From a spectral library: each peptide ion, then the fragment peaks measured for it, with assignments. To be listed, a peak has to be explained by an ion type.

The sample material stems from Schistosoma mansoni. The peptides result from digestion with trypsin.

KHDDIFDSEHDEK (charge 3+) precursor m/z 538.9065
120.081/89 immonium F
129.102/100 y1-H2O
130.086/16 y1-NH3
147.113/21 y1
258.145/29 y2-H2O
276.155/10 y2
344.148/5 internal-DDI
368.119/10 internal-HDD
469.167/9 internal-DSEH
496.215/8 b4
528.243/21 y4
609.299/11 b5
744.316/17 y6
859.339/11 y7
Match probability: 99%